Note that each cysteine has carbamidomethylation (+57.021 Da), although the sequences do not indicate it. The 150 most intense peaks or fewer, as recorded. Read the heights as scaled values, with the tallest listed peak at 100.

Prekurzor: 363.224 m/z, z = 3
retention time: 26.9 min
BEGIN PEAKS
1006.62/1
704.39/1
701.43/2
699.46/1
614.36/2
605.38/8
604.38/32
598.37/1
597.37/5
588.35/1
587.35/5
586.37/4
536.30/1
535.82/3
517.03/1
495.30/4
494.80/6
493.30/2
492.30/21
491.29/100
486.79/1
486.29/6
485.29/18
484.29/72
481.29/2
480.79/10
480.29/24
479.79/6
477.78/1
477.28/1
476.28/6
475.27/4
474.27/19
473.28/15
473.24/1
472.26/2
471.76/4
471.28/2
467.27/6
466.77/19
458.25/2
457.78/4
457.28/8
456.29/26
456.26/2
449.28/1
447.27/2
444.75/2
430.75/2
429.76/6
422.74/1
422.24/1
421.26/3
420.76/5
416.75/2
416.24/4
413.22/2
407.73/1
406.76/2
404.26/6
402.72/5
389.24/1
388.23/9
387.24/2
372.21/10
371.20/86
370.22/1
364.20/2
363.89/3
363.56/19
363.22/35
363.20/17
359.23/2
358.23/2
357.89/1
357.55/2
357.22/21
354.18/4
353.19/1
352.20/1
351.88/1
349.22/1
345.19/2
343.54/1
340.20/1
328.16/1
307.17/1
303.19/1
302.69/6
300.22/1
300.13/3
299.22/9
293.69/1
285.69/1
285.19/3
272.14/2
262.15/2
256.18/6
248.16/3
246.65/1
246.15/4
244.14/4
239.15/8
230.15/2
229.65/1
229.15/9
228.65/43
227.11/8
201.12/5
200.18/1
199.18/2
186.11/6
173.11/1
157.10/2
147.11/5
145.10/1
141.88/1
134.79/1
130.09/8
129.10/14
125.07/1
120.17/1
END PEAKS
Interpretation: VRDILSRTK
Match confidence: firm, 99%
Modifications: none; Theoretical neutral mass: 1086.6509 Da; Share of listed intensity explained: 70%; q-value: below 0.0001; Stretches of unproven order: none
Matched peaks: y1 (147.11), y2 (248.16), y3 (404.26), y4 (491.29), y4^2+ (246.15), y5 (604.38), y5^2+ (302.69), y6^2+ (359.23), y8^2+ (494.80), b2 (256.18), b3 (371.20), b3^2+ (186.11), b4 (484.29), b5 (597.37), b7^2+ (420.76), b8^2+ (471.28), y1-H2O (129.10), y1-NH3 (130.09), y2-H2O (230.15), y3-NH3 (387.24), y4-H2O (473.28), y4-NH3 (474.27), y5-H2O (586.37), y5-NH3 (587.35), y5-H2O^2+ (293.69), y6-H2O (699.46), y8-NH3^2+ (486.29), b2-NH3 (239.15), b3-H2O (353.19), b3-NH3 (354.18), a4 (456.29), prec-H2O^3+ (357.22), prec-NH3^3+ (357.55), prec^3+ (363.22), int(LS) (201.12), int(SR) (244.14), int(RD) (272.14), int(SRT) (345.19), y4^2+ isotope (246.65), y5^2+ isotope (303.19), prec-NH3^3+ isotope (357.89), prec^3+ isotope (363.56), prec^3+ 2nd isotope (363.89), b3 isotope (372.21), b7^2+ isotope (421.26), y4-NH3 isotope (475.27), b4 isotope (485.29), y8-NH3^2+ isotope (486.79), y4 isotope (492.30), y4 2nd isotope (493.30), y8^2+ isotope (495.30), y5-NH3 isotope (588.35), b5 isotope (598.37), y5 isotope (605.38)

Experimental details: Cleaved with trypsin. Instrument = Orbitrap Exploris 480; fragmentation = HCD.